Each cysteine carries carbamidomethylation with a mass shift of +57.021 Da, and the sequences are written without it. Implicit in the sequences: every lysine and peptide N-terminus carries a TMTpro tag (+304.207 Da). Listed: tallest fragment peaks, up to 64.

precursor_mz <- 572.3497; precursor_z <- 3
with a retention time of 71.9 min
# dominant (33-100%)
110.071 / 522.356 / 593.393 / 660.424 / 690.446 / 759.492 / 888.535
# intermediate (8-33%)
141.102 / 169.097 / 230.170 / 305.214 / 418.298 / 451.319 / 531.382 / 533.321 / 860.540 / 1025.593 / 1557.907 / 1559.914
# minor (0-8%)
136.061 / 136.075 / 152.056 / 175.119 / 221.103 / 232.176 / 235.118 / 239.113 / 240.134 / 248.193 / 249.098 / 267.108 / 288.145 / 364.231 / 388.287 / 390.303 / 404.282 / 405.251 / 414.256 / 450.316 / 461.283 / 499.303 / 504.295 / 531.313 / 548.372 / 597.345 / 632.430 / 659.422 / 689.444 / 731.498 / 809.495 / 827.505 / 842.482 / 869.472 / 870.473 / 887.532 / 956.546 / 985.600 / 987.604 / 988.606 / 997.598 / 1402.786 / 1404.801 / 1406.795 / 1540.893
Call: LLEVEHPAAK [near certain]
Modifications: only the fixed ones
Calculated mass: 1714.0275 Da
Error: -0.1 ppm
Matched intensity: 83%
Backbone bonds with an ion: 9 of 9
Source protein: T-complex protein 1 subunit alpha (Tcp1, P11983)
Peak assignments:
- 451.319: y1
- 522.356: y2
- 593.393: y3
- 690.446: y4
- 827.505: y5
- 414.256: y5++
- 956.546: y6
- 418.298: b1
- 531.382: b2
- 660.424: b3
- 759.492: b4
- 888.535: b5
- 1025.593: b6
- 597.345: b8++
- 504.295: b6-H2O++
- 390.303: a1
- 632.430: a3
- 731.498: a4
- 860.540: a5
- 997.598: a6
- 141.102: internal-PA-CO
- 169.097: internal-PA
- 235.118: internal-HP
- 239.113: internal-EH-CO
- 240.134: internal-PAA
- 249.098: internal-EH-H2O
- 267.108: internal-EH
- 110.071: imm H
- 305.214: whole tag

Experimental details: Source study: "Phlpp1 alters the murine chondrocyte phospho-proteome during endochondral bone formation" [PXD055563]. Taxon: Mus musculus. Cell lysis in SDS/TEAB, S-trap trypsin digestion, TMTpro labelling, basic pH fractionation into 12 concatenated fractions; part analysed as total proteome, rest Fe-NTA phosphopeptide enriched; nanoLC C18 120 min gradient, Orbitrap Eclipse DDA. Sample details: material: chondrocytes; extract: phosphopeptide enriched (Fe-NTA); fraction: 07. For digestion, trypsin was used.